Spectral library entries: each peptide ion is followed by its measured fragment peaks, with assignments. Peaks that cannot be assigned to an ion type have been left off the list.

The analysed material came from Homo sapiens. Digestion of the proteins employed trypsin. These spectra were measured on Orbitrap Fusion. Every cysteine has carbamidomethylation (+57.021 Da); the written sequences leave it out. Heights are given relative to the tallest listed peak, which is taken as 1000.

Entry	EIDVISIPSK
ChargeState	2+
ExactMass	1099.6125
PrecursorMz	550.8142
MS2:
129.102/129 = y1-H2O
130.086/56 = y1-NH3
147.113/134 = y1
173.128/45 = int IS-CO
187.108/129 = int DV-CO
201.123/78 = int IS
215.103/55 = int DV
215.139/427 = a2
225.123/95 = b2-H2O
234.145/95 = y2
243.134/57 = b2
313.188/82 = y3-H2O
331.198/1000 = y3
340.150/203 = b3-H2O
415.220/57 = int DVIS
439.217/41 = b4-H2O
444.281/84 = y4
531.314/153 = y5
644.398/236 = y6
743.461/49 = y7
858.491/183 = y8
//
Estimated confidence: high

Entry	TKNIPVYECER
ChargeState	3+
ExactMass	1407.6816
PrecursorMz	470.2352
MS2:
136.076/475 = imm(Y)
169.133/86 = int PV-CO
175.119/169 = y1
197.128/40 = int PV
230.150/89 = b2
272.069/38 = int EC-H2O
287.135/37 = y2-NH3
290.081/62 = int EC
327.203/38 = b6++
344.193/104 = b3
429.282/54 = a4
439.267/39 = b4-H2O
440.250/40 = b4-NH3
447.166/81 = y3-NH3
457.278/232 = b4
464.192/330 = y3
526.336/60 = a5
554.330/78 = b5
575.224/110 = y4-H2O
593.236/491 = y4
625.404/44 = a6
653.399/80 = b6
739.274/36 = y5-NH3
756.298/1000 = y5
855.367/157 = y6
//
Estimated confidence: high